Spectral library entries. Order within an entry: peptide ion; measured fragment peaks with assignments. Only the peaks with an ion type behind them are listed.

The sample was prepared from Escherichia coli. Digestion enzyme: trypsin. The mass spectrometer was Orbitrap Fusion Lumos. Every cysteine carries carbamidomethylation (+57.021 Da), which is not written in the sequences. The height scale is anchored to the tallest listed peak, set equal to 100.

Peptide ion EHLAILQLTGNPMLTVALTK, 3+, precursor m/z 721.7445
- 197.128 | 6 "LT-18 internal",
- 201.106 | 11 "PM-28 internal",
- 201.123 | 14 "TV internal",
- 215.139 | 11 "LT internal",
- 229.100 | 15 "PM internal",
- 242.150 | 13 "LQ internal",
- 248.160 | 18 "y2",
- 249.098 | 17 "b2-18",
- 267.109 | 29 "b2",
- 273.119 | 8 "TGN internal",
- 339.203 | 6 "b6(2+)",
- 342.185 | 9 "PML internal",
- 361.244 | 8 "y3",
- 362.182 | 10 "b3-18",
- 380.193 | 26 "b3",
- 385.245 | 7 "LTVA internal",
- 403.232 | 12 "b7(2+)",
- 432.281 | 23 "y4",
- 433.219 | 15 "b4-18",
- 451.230 | 33 "b4",
- 487.292 | 44 "y9(2+)",
- 501.293 | 5 "b9-18(2+)",
- 531.350 | 14 "y5",
- 536.320 | 9 "a5",
- 546.303 | 17 "b5-18",
- 564.315 | 62 "b5",
- 613.338 | 10 "PMLTVA internal",
- 632.398 | 39 "y6",
- 677.397 | 53 "b6",
- 745.483 | 58 "y7",
- 787.448 | 9 "b7-18",
- 805.456 | 67 "b7",
- 876.523 | 26 "y8",
- 918.542 | 27 "b8",
- 973.576 | 100 "y9",
- 1058.598 | 7 "b10-18",
- 1087.617 | 15 "y10",
- 1144.638 | 23 "y11",
- 1172.640 | 6 "b11-18",
- 1190.651 | 16 "b11",
- 1245.685 | 20 "y12",
- 1358.772 | 6 "y13"
Match probability: 0.99

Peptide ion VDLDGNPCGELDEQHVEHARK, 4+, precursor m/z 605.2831
- 187.107 | 18 "a2",
- 201.123 | 17 "DL-28 internal",
- 215.102 | 28 "b2",
- 229.118 | 14 "DL internal",
- 230.096 | 15 "PC-28 internal",
- 258.091 | 12 "PC internal",
- 287.099 | 10 "DGN internal",
- 344.145 | 5 "DLD internal",
- 374.251 | 7 "y3",
- 400.182 | 8 "LDGN internal",
- 438.744 | 9 "y7(2+)",
- 443.213 | 7 "b4",
- 444.155 | 9 "PCGE internal",
- 493.768 | 5 "y8-18(2+)",
- 494.260 | 5 "y8-17(2+)",
- 502.773 | 8 "y8(2+)",
- 511.310 | 20 "y4",
- 558.289 | 7 "y9-18(2+)",
- 567.294 | 19 "y9(2+)",
- 597.251 | 10 "b6-17",
- 602.284 | 84 "y15(3+)",
- 614.277 | 24 "b6",
- 624.807 | 32 "y10(2+)",
- 640.353 | 31 "y5",
- 672.265 | 8 "PCGELD internal",
- 681.349 | 45 "y11(2+)",
- 736.865 | 7 "y12-18(2+)",
- 739.421 | 21 "y6",
- 745.870 | 14 "y12(2+)",
- 765.376 | 9 "y13-18(2+)",
- 774.381 | 100 "y13(2+)",
- 845.886 | 12 "y14-17(2+)",
- 854.398 | 40 "y14(2+)",
- 876.480 | 17 "y7",
- 893.917 | 7 "y15-18(2+)",
- 894.417 | 10 "y15-17(2+)",
- 902.922 | 73 "y15(2+)",
- 988.453 | 5 "y17(2+)",
- 1004.537 | 6 "y8",
- 1133.577 | 6 "y9",
- 1248.607 | 6 "y10"
Match probability: 0.99

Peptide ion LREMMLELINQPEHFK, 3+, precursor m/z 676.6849
- 243.134 | 7 "LE internal",
- 294.181 | 9 "y2",
- 364.162 | 7 "PEH internal",
- 431.240 | 19 "y3",
- 511.231 | 5 "PEHF internal",
- 530.276 | 6 "b4",
- 657.335 | 56 "y5",
- 661.316 | 24 "b5",
- 746.406 | 5 "a6",
- 767.382 | 20 "y6-18",
- 768.373 | 13 "y6-17",
- 774.401 | 25 "b6",
- 875.450 | 8 "a7",
- 882.411 | 11 "y7-17",
- 899.437 | 44 "y7",
- 903.444 | 100 "b7",
- 988.532 | 12 "a8",
- 1012.522 | 15 "y8",
- 1016.528 | 64 "b8",
- 1101.616 | 6 "a9",
- 1125.604 | 7 "y9",
- 1129.611 | 9 "b9",
- 1243.657 | 5 "b10"
Match probability: 0.99